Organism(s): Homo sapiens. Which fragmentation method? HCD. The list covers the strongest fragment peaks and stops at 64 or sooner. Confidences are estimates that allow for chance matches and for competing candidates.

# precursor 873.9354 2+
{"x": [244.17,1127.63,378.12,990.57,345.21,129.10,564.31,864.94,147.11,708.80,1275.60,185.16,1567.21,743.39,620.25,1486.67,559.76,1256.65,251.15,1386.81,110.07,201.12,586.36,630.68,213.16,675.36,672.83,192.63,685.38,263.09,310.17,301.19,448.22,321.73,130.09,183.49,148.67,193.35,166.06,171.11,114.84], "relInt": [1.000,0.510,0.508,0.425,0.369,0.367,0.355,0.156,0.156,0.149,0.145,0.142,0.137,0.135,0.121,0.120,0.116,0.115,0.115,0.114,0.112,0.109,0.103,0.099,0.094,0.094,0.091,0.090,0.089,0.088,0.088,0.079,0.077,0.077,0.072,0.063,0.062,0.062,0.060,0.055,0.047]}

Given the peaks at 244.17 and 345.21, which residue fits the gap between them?
The step is 101.04; threonine (T) has residue mass 101.05 and matches it.

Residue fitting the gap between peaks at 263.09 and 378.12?
Measured gap 115.03 versus residue mass 115.03: a match to aspartate (D).

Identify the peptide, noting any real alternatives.
MMDLQ(deam)HGSLFLQTPK
Probability: 0.99

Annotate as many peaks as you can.
- y1, 147.11
- y2, 244.17
- y3, 345.21
- y5, 586.36
- y9, 990.57
- y10, 1127.63
- y10 2+, 564.31
- y11, 1256.65
- y12 2+, 685.38
- b2, 263.09
- b3, 378.12
- y1-H2O, 129.10
- y1-NH3, 130.09
- b13-NH3, 1486.67
- SL internal, 201.12
- immonium H, 110.07

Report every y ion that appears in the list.
y1, y2, y3, y5, y9, y10, y11 and y12.

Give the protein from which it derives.
L-lactate dehydrogenase B chain (LDHB, P07195), residues 63 to 77.